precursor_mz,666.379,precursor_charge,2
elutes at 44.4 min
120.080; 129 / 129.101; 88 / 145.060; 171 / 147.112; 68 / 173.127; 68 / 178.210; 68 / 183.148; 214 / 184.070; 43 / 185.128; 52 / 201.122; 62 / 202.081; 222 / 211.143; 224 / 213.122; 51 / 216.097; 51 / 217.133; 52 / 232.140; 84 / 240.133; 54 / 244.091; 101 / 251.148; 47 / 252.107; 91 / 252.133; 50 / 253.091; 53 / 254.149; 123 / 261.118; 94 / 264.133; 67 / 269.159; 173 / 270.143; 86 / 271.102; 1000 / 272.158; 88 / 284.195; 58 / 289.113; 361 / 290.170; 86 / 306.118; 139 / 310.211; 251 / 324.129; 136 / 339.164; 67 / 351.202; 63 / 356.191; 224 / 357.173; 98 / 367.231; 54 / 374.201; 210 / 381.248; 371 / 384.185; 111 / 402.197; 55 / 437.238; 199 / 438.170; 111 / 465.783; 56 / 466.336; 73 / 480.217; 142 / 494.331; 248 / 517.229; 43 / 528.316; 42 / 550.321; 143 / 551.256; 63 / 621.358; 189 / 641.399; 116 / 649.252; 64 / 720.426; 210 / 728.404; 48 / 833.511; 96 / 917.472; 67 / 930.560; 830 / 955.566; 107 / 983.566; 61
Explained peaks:
* 147.112 = y1
* 290.170 = y2
* 437.238 = y3
* 550.321 = y4
* 621.358 = y5
* 720.426 = y6
* 833.511 = y7
* 930.560 = y8
* 465.783 = y8^2
* 145.060 = b2
* 202.081 = b3
* 289.113 = b4
* 402.197 = b5
* 129.101 = y1-H2O
* 272.158 = y2-H2O
* 184.070 = b3-H2O
* 271.102 = b4-H2O
* 384.185 = b5-H2O
* 261.118 = a4
* 374.201 = a5
* 173.127 = internal SI-CO
* 183.148 = internal IP-CO
* 185.128 = internal AL
* 201.122 = internal SI
* 211.143 = internal IP
* 284.195 = internal IVA
* 310.211 = internal PIV
* 381.248 = internal PIVA
* 494.331 = internal PIVAL
* 641.399 = internal PIVALF
* 120.080 = Imm-F
Best match: SGGSIPIVALFE[Methyl]K
Conf.: fairly high, 90%
Other candidates: nothing close
Chemical formula: C62H102N14O18
Monoisotopic mass: 1330.7497 Da
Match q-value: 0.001
Source protein: Peptidase subfamily M20A peptidase dimerisation domain protein (Fjoh_1360, A5FK78)
Residues: 401-413
Organism: Flavobacterium johnsoniae
Order not fixed by the main ion series: S1-G2

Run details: The sample comes from Flavobacterium johnsoniae UW101. The sample: strain: UW101; material: soluble fraction; extract: SDS-PAGE gel bands, trypsin digest. Digestion enzyme: trypsin. The mass spectrometer used for acquisition was Orbitrap Fusion Lumos.